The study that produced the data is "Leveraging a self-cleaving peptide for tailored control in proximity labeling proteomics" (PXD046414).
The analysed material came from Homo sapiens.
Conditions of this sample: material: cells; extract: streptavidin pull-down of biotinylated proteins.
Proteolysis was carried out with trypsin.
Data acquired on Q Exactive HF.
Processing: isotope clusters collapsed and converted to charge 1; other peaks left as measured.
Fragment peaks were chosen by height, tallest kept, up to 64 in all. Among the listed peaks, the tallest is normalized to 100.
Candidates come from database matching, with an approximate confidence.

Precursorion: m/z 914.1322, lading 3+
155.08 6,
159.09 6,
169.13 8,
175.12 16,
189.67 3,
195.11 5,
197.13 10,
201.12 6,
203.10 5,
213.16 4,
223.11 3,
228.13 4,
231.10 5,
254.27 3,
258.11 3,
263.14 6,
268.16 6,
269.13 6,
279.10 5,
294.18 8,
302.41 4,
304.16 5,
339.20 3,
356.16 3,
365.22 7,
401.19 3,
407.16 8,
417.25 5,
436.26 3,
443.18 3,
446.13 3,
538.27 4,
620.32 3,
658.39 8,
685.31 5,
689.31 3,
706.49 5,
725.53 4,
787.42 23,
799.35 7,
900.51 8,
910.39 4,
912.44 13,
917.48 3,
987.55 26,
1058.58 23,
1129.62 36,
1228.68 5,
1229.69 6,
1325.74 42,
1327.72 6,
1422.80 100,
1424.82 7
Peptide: YDQPGNSSLENLPPVAASIEQLLER (high)
Mods: none
Chemical formula: C119H190N32O42
Theoretical neutral mass: 2739.3715 Da
Species: Homo sapiens
Residues the ladder does not order: Y1-D2, P4-L12, Q21-L22
Fragment annotation: 175.12 [y1], 304.16 [y2], 417.25 [y3], 658.39 [y5], 787.42 [y6], 900.51 [y7], 987.55 [y8], 1058.58 [y9], 1129.62 [y10], 1228.68 [y11], 1325.74 [y12], 1422.80 [y13], 279.10 [b2], 407.16 [b3], 155.08 [internal-PG], 169.13 [internal-PV-CO], 195.11 [internal-PP], 197.13 [internal-PV], 201.12 [internal-SL], 228.13 [internal-NL], 258.11 [internal-EQ], 268.16 [internal-PVA], 269.13 [internal-PGN], 294.18 [internal-PPV], 339.20 [internal-PVAA], 356.16 [internal-PGNS], 365.22 [internal-PPVA], 436.26 [internal-PPVAA]